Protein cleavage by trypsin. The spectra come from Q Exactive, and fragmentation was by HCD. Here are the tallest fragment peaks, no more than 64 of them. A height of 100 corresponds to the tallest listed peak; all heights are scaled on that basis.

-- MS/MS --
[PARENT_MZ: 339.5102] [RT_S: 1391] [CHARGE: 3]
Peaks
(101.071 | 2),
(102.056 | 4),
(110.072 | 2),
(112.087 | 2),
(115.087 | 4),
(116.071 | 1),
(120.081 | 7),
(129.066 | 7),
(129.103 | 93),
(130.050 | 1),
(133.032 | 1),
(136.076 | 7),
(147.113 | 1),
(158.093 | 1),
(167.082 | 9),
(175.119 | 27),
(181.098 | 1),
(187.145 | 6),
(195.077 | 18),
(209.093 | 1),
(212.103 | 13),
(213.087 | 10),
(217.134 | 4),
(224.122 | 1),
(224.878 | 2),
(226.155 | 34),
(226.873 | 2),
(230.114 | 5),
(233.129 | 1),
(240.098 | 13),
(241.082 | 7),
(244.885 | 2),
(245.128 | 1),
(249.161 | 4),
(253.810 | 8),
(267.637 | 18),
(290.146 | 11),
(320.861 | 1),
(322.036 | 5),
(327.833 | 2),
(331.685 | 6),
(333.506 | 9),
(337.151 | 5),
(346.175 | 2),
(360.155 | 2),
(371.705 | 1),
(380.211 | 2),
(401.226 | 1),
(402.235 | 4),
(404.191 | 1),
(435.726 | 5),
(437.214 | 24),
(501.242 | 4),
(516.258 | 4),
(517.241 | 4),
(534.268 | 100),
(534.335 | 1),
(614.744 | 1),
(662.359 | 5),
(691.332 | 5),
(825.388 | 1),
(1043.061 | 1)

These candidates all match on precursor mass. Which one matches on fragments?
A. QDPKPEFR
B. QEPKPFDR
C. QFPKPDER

Candidate B. Matching the b and y ions to the spectrum gives 1 for A, 8 for B and 1 for C.

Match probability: 0.99
Peak annotations: 101.071 a1, 102.056 imm E, 112.087 imm R-NH3, 120.081 imm F, 158.093 y1-NH3, 175.119 y1, 217.134 int PF-CO, 226.155 int PK, 230.114 a2, 233.129 b4-H2O++, 240.098 b2-H2O, 241.082 b2-NH3, 245.128 int PF, 253.810 y6+++, 267.637 y4++, 290.146 y2, 331.685 y5++, 333.506 parent-H2O+++, 337.151 b3-H2O, 360.155 int PFD, 380.211 y6++, 435.726 y7-H2O++, 437.214 y3, 516.258 y4-H2O, 517.241 y4-NH3, 534.268 y4, 662.359 y5